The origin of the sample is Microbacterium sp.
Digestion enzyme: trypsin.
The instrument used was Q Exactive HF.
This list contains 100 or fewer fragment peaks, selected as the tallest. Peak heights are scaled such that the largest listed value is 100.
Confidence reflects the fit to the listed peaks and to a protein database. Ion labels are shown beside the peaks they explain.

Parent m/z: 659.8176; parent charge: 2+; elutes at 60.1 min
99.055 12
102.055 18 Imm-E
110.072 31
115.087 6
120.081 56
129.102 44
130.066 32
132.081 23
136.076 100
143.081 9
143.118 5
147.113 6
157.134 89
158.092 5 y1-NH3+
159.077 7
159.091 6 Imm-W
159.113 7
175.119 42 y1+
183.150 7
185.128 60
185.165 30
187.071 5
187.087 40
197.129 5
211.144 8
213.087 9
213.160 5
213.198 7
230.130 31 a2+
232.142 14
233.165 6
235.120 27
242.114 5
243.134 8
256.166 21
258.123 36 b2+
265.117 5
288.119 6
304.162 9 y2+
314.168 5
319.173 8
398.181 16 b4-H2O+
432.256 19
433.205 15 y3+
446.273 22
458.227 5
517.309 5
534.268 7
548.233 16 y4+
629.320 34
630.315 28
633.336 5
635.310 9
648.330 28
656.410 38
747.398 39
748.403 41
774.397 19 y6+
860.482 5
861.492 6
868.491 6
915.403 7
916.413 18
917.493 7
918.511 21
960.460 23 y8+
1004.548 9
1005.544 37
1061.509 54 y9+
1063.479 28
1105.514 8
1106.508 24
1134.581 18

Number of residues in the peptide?
11 amino acid residues.

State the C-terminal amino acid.
Arginine, i.e. R.

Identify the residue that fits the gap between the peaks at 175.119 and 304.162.
The two peaks differ by 129.043; this matches glutamate (E), residue mass 129.043.

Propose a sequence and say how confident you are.
AWTGELLDEER (99%)

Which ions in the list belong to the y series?
y1, y2, y3, y4, y6, y8 and y9.

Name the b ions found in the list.
b2.

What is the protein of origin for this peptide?
Peptide-methionine (R)-S-oxide reductase MsrB (msrB, A0ACD4B375, Microbacterium maritypicum), residues 32 to 42.

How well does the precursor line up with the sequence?
Compared with the calculated m/z (659.8173), the error amounts to +0.4 ppm.